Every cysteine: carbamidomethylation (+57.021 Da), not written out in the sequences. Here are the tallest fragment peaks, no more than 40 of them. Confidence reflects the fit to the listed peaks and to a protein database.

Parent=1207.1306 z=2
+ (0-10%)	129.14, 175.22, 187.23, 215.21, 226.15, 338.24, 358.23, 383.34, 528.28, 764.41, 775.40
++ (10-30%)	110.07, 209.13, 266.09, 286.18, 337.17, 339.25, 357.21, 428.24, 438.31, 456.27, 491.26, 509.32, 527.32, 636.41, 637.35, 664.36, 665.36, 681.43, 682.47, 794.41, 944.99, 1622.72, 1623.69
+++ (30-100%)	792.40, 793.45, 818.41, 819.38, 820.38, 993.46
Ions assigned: 175.22: y1, 818.41: y7, 215.21: b2, 286.18: b3, 357.21: b4, 456.27: b5, 527.32: b6, 664.36: b7, 792.40: b8, 339.25: b4-H2O, 438.31: b5-H2O, 509.32: b6-H2O, 775.40: b8-NH3, 187.23: a2, 428.24: a5, 636.41: a7, 764.41: a8, 110.07: imm H, 358.23: b4+i
Proposed peptide: TLAAVAHQPLYTTLDPLQSMSR, probability 0.90
Molecular formula: C106H173N29O33S | Calculated monoisotopic mass: 2412.2471 Da | Mass error: -0.2 ppm | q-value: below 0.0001 | Order not shown by the fragments: T1-L2, P9-D15, P16-S21

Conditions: In terms of species, the sample is from Salmonella phage SPN3US. Sample conditions: material: cells; medium: M9CA medium with glucose. Protease for the digest: trypsin. Spectra were acquired on Orbitrap Fusion Lumos. MS2 resolution: low (0.5 m/z tolerance).